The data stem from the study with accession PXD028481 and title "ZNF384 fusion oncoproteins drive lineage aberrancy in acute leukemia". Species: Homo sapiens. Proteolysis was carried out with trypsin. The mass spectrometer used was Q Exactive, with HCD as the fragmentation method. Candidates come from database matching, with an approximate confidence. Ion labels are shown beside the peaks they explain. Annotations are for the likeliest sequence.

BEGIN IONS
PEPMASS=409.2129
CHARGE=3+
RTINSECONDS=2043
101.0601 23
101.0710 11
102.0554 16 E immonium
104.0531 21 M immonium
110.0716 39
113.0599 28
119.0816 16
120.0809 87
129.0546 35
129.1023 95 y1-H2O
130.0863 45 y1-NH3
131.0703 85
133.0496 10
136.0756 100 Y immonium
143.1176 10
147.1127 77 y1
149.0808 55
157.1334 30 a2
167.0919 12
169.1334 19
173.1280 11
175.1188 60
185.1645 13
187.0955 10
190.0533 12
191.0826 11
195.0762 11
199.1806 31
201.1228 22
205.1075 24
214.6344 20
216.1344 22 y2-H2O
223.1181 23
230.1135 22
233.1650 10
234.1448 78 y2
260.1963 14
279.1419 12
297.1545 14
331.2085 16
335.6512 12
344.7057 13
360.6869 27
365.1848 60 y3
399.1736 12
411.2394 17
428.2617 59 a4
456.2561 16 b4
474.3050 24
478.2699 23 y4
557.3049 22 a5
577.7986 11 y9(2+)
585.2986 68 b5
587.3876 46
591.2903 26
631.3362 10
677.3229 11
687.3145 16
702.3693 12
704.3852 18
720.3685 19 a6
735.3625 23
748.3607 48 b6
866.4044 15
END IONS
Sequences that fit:
1. ALRDEYIMSK	almost certain
Theoretical neutral mass: 1224.6173 Da; Precursor error: -0.3 ppm; Intensity explained: 44%; Residues whose order the peaks leave open: L2-D4